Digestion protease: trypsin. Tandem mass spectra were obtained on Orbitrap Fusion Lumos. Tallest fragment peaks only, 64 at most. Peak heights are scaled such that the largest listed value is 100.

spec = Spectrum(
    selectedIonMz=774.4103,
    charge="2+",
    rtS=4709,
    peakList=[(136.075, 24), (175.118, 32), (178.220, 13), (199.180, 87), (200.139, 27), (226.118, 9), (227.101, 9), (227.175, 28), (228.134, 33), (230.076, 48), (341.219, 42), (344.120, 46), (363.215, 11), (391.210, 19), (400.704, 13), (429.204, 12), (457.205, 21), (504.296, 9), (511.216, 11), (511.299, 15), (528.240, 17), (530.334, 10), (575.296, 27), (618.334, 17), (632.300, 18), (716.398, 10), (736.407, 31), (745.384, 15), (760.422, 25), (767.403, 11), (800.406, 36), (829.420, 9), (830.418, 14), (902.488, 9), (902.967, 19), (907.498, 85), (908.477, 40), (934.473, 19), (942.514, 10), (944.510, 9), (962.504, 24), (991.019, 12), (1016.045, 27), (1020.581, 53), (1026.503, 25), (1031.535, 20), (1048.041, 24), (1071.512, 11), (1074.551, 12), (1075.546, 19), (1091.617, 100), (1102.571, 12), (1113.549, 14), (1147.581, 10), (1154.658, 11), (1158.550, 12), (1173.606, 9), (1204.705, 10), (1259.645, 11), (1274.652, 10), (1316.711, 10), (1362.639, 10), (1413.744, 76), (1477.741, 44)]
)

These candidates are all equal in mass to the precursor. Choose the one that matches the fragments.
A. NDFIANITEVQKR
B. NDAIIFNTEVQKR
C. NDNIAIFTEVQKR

Select C (NDNIAIFTEVQKR).

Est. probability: 99%
Interpreted peaks:
y1 175.118
b2 230.076
b3 344.120
b4 457.205
b5-NH3 511.216
b5 528.240
y4 530.334
y6 760.422
y7 907.498
y8 1020.581
y9 1091.617
y10 1204.705